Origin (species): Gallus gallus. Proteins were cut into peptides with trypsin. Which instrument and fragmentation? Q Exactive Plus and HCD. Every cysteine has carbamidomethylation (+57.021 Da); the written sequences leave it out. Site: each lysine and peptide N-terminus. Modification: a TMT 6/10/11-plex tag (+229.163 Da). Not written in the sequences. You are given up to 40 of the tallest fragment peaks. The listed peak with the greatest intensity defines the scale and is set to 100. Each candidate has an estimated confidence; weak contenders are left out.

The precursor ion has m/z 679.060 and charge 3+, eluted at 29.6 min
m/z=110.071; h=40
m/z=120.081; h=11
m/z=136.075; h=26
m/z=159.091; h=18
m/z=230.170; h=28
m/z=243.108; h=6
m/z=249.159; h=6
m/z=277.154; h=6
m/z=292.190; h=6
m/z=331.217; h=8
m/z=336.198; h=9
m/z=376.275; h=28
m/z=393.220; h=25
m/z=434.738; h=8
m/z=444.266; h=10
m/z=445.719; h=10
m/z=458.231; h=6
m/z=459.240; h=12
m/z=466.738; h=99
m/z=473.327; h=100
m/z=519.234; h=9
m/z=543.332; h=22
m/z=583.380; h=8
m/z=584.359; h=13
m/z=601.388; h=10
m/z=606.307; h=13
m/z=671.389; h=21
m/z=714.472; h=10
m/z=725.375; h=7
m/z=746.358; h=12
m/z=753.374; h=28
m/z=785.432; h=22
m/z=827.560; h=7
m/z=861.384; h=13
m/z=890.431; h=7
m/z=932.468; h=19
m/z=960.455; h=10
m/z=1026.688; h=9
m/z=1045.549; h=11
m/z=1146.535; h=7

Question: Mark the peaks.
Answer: 376.275 [y1 +K], 473.327 [y2 +P], 601.388 [y3 +Q], 714.472 [y4 +L], 827.560 [y5 +L], 444.266 [b2 +DV], 543.332 [b3 +V], 671.389 [b4 +Q], 785.432 [b5 +N], 932.468 [b6 +M(ox)], 1045.549 [b7 +L], 584.359 [y3-NH3], 243.108 [int. QN], 249.159 [int. LY-CO], 277.154 [int. LY], 136.075 [immonium Y], 230.170 [intact tag]

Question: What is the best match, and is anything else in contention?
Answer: DVVQNM(ox)LYLLQPK
Match confidence: very high

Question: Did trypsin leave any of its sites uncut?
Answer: Missed sites: 0.

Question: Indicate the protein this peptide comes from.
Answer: Uncharacterized protein (LOC424740, A0A8V1A7W5), residues 35 to 47; the same sequence is also encoded elsewhere (other genes: 1).